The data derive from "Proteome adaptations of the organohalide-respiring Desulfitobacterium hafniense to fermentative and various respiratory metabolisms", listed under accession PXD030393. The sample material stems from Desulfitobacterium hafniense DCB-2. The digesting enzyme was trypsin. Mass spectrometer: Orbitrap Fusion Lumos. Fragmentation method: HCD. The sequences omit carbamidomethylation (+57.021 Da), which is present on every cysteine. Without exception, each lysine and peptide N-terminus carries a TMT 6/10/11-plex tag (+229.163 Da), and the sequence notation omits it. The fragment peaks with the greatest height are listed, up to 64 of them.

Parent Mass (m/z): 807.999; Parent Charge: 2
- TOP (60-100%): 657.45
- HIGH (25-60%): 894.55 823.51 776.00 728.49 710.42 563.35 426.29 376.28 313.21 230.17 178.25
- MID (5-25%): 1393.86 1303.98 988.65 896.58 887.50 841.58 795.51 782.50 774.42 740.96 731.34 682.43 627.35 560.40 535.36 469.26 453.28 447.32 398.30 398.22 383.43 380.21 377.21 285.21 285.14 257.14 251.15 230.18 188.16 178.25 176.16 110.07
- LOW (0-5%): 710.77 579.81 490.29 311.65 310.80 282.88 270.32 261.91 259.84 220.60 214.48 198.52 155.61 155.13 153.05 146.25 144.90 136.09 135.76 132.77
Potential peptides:
  M(ox)LHFLAPLAK	secure, 99%
Chemical formula: C71[13C]8H129N15[15N]2O16S
Calculated mass: 1613.9733 Da
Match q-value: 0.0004
Protein: Polyprenyl synthetase (Dhaf_3364, B8G2N2)
Location: 118-127
Fragment matches: 110.07 -> imm. H | 230.17 -> cleaved tag | 376.28 -> y1 | 377.21 -> b1 | 398.22 -> int. LHF | 426.29 -> b2-CH4SO | 447.32 -> y2 | 469.26 -> int. HFLA | 490.29 -> b2 | 560.40 -> y3 | 563.35 -> y8++ | 627.35 -> b3 | 657.45 -> y4 | 710.42 -> b4-CH4SO | 728.49 -> y5 | 774.42 -> b4 | 776.00 -> parent-CH4SO++ | 823.51 -> b5-CH4SO | 841.58 -> y6 | 887.50 -> b5 | 894.55 -> b6-CH4SO | 988.65 -> y7